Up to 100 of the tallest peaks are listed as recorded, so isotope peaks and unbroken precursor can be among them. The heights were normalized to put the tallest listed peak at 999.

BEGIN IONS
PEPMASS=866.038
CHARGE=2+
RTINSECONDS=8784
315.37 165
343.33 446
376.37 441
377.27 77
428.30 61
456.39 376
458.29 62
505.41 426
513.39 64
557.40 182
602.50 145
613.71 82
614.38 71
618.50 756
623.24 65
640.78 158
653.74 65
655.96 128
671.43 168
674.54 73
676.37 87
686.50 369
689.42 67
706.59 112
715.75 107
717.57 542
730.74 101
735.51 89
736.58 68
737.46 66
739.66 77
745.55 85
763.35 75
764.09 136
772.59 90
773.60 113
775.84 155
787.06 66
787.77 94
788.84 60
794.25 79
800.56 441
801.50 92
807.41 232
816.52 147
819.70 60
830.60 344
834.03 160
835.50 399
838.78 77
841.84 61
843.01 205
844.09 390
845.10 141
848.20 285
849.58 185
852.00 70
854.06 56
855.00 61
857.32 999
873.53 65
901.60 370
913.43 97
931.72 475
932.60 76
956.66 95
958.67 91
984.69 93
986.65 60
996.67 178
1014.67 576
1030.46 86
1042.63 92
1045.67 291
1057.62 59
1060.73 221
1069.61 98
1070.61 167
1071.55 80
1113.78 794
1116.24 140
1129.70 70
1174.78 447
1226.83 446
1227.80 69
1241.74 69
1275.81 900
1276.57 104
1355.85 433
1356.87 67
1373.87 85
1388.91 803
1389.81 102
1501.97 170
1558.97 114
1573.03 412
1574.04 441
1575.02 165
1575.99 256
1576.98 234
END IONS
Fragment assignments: 315.37: a1, 343.33: b1, 376.37: y1, 377.27: y1 isotope, 428.30: a2, 456.39: b2, 505.41: y2, 557.40: b3, 618.50: y3, 671.43: b4, 717.57: y4, 772.59: a5, 800.56: b5, 801.50: b5 isotope, 830.60: y5, 857.32: prec-H2O^2+, 873.53: a6, 901.60: b6, 931.72: y6, 932.60: y6 isotope, 986.65: a7, 996.67: b7-H2O, 1014.67: b7, 1060.73: y7, 1113.78: b8, 1174.78: y8, 1226.83: b9, 1227.80: b9 isotope, 1275.81: y9, 1355.85: b10, 1356.87: b10 isotope, 1388.91: y10, 1389.81: y10 isotope
Top hit: [TMT6plex]-IITNETLVIEK[TMT6plex]
Est. probability: 0.99
Lower-ranked matches: none found
Bond coverage: 10 of 10
Protein: Ewing's tumor-associated antigen 1 (ETAA1, Q9NY74)
Residues: 324-334
Taxon: Homo sapiens
Order not shown by the fragments: none

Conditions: Sample: Homo sapiens. Recorded for this sample: run type: fraction series; strain: Jurkat; material: cells; health: T-cell acute lymphoblastic leukemia cell line; time: 4 hours; tmt channels: vehicle (DMSO) x3, ALV1 1 µM, ALV2 1 µM; fraction: 17. Proteins were subjected to digestion with trypsin. MS2 spectra: CID, acquired on Orbitrap Fusion Lumos. Fragments were measured at unit resolution, so match them within 0.5 m/z.